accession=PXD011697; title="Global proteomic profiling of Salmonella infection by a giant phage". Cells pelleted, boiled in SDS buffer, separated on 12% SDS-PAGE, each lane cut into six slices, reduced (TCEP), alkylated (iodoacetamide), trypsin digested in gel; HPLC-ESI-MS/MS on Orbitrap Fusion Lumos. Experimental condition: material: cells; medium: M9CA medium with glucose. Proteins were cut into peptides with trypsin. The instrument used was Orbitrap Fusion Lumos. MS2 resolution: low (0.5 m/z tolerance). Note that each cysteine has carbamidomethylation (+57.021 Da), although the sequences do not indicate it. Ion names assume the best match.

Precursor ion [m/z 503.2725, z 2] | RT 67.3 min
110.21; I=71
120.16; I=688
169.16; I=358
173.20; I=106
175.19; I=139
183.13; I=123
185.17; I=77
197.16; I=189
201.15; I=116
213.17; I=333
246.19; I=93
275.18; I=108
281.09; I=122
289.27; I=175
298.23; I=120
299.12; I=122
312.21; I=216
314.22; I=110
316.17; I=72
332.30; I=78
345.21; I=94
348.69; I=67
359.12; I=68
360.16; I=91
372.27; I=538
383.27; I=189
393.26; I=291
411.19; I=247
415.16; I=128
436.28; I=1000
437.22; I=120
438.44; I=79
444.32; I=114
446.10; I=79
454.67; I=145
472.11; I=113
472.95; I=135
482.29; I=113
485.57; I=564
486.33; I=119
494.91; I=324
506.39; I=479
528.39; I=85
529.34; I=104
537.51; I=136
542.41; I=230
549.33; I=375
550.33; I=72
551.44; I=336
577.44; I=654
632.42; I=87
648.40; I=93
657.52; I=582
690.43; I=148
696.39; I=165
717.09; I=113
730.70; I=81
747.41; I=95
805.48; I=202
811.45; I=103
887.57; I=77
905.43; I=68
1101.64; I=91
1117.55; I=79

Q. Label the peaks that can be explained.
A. 175.19 = y1, 246.19 = y2, 393.26 = y3, 506.39 = y4, 577.44 = y5, 289.27 = y5++, 690.43 = y6, 805.48 = y7, 201.15 = b2, 316.17 = b3, 183.13 = b2-H2O, 298.23 = b3-H2O, 411.19 = b4-H2O, 482.29 = b5-H2O, 173.20 = a2, 120.16 = imm. F

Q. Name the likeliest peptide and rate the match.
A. EADLALFAR, confident, 99%

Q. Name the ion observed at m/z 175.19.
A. The identity of the m/z 175.19 peak is y1: the last residue (R), charge 1+.

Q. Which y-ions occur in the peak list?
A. y1, y2, y3, y4, y5, y6 and y7.

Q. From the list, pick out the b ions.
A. b2 and b3.